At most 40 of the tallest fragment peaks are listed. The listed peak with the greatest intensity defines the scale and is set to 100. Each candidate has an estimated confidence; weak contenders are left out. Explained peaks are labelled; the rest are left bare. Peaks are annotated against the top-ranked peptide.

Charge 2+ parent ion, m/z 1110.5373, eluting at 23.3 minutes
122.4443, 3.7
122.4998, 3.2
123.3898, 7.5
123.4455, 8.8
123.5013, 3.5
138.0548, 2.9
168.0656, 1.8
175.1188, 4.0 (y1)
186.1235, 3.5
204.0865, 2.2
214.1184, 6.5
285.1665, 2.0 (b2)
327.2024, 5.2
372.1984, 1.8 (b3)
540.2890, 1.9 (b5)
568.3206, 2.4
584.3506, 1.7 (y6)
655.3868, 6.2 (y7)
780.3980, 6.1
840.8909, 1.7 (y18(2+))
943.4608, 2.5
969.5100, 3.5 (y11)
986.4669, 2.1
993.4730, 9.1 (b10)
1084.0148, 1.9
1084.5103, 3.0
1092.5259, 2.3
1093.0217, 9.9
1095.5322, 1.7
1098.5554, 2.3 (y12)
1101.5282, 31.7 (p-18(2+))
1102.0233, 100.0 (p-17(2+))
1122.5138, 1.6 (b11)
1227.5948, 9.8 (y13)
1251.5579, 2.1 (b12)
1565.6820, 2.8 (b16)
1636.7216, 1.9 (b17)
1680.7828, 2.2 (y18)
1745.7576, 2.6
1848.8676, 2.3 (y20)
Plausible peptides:
#1 QRSPAPGSPDEEGGAEAPAAGIR (90%)
Modified residues: none
Elemental formula: C91H146N30O35
Intensity explained: 69%
Backbone bonds with an ion: 9 of 22

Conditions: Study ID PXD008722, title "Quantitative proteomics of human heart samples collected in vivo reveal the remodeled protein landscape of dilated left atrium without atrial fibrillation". The biological source of the sample is Homo sapiens. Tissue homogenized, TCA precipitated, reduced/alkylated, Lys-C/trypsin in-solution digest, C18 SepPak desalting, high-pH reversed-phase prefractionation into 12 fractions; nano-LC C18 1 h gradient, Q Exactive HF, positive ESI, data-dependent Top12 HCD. Proteins were proteolysed with trypsin. Fragmentation type: HCD.